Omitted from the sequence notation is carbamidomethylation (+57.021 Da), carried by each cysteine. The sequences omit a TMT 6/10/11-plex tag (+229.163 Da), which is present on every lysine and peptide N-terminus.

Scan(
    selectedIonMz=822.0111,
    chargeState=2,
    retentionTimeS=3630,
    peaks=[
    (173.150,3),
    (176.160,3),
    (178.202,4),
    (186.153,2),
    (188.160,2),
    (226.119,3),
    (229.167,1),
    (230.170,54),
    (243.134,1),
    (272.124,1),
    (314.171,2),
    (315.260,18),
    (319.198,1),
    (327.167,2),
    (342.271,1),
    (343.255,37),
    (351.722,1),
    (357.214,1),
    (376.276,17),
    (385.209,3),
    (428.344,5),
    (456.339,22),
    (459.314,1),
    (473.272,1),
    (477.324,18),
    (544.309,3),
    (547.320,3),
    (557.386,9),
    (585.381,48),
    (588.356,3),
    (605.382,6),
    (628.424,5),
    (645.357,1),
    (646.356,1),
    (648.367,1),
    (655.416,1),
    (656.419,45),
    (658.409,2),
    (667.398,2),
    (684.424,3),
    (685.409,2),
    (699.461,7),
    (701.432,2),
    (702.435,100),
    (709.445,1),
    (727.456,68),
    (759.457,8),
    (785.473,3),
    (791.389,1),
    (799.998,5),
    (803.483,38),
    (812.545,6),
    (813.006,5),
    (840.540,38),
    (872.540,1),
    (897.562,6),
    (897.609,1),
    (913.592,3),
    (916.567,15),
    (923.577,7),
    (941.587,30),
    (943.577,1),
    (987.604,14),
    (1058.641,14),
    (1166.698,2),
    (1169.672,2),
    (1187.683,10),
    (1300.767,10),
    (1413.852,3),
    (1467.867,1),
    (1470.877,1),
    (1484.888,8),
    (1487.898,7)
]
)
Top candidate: LLEAAITPQTK 99%
Molecular formula: C69[13C]8H133N15[15N]2O21
Precursor error: +0.3 ppm
Explained intensity: 89%
Backbone bonds with an ion: 10 of 10
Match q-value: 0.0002
Protein: Cystathionine gamma-lyase (Cth, Q8VCN5)
Protein positions: 141-151
Residues the ladder does not order: none
Fragment ions:
m/z 376.276: y_1
m/z 477.324: y_2
m/z 605.382: y_3
m/z 702.435: y_4
m/z 803.483: y_5
m/z 916.567: y_6
m/z 987.604: y_7
m/z 1058.641: y_8
m/z 1187.683: y_9
m/z 1300.767: y_10
m/z 343.255: b_1
m/z 456.339: b_2
m/z 585.381: b_3
m/z 656.419: b_4
m/z 727.456: b_5
m/z 840.540: b_6
m/z 941.587: b_7
m/z 1166.698: b_9
m/z 459.314: y_2-H2O
m/z 588.356: y_3-NH3
m/z 684.424: y_4-H2O
m/z 685.409: y_4-NH3
m/z 785.473: y_5-H2O
m/z 1169.672: y_9-H2O
m/z 709.445: b_5-H2O
m/z 923.577: b_7-H2O
m/z 315.260: a_1
m/z 428.344: a_2
m/z 557.386: a_3
m/z 628.424: a_4
m/z 699.461: a_5
m/z 812.545: a_6
m/z 913.592: a_7
m/z 813.006: precursor-H2O++
m/z 226.119: internal PQ
m/z 243.134: internal LE
m/z 272.124: internal EAA
m/z 314.171: internal LEA
m/z 327.167: internal TPQ
m/z 357.214: internal AAIT
m/z 385.209: internal LEAA
m/z 230.170: whole tag

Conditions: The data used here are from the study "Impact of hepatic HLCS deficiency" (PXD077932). The origin of the sample is Mus musculus. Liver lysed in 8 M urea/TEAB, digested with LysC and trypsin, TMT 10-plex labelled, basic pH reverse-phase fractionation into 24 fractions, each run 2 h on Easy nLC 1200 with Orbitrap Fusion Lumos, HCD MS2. Conditions of this sample: run type: fraction series; material: liver; genotype: Hlcs floxed; time: 24 h fasted; tmt mix: eGFP-injected control and iCre-injected Hlcs liver knockout; fraction: 10. Digested with trypsin. Instrument: Orbitrap Fusion Lumos (fragmentation by HCD).